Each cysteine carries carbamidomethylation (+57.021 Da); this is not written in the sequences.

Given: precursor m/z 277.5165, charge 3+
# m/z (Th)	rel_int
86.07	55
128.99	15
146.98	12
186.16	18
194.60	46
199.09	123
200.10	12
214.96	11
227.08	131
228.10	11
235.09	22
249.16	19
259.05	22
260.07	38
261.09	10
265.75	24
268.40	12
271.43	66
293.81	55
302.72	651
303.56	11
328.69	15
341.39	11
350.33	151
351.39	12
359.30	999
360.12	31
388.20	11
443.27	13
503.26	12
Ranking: {"ILTDKLK": "99%"}
Modified residues: none
Formula: C38H71N9O11
Mass error: +0.4 ppm
Explained intensity: 84%
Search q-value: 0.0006
Observed mass: 829.528 Da
Residues the ladder does not order: T3-D4, L6-K7
Assignments: y3++ = 194.60, a2+ = 199.09, b2+ = 227.08, y2+ = 260.07, y5-H2O++ = 293.81, y5++ = 302.72, y6-H2O++ = 350.33, y6++ = 359.30

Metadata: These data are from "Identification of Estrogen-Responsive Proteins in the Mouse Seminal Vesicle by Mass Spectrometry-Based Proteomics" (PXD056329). The specimen is from Mus musculus. Sample details: strain: CD-1; material: seminal vesicle; health: orchidectomized; treatment: vehicle (corn oil); time: 5 days daily injection, 24 h after last dose. Proteolysis was carried out with trypsin. Instrument = LTQ Orbitrap Velos. Low-resolution MS/MS; allow 0.5 m/z on fragment masses.